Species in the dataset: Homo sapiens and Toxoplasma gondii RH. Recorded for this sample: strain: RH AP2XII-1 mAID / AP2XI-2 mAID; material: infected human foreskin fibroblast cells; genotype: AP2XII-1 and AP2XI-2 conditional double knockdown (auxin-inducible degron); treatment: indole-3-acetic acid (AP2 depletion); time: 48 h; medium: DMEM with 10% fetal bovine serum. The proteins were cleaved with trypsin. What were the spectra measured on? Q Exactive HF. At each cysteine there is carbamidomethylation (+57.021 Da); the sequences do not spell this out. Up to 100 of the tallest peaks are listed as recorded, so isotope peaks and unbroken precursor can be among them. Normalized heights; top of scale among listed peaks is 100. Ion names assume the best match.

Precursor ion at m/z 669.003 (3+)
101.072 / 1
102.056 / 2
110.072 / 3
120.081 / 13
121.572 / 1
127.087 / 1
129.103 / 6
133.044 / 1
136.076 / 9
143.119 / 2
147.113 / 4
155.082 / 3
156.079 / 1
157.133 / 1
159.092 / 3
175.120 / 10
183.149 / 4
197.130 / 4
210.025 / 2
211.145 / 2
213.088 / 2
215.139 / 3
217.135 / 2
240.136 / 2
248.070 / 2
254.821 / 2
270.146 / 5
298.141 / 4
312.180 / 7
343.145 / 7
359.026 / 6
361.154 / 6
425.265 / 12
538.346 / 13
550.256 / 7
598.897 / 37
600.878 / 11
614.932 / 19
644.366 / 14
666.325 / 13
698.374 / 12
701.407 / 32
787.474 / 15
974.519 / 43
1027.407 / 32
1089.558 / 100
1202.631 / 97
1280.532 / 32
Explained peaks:
102.06 → immonium E
110.07 → immonium H
133.04 → immonium C(cam)
136.08 → immonium Y
175.12 → y1
248.07 → internal CS
312.18 → y2
343.15 → internal LCS-H2O
361.15 → internal LCS
425.27 → y3
538.35 → y4
701.41 → y5
974.52 → y7
1089.56 → y8
1202.63 → y9
Peptide matches:
1. AEELCSLLDCLYLLHR (99%)
Mods: only the fixed ones
Calculated mass: 2003.9809 Da
Backbone bonds with an ion: 8 of 15
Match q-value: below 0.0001
Precursor neutral mass: 2003.987 Da
Order not shown by the fragments: A1-L7, C10-L11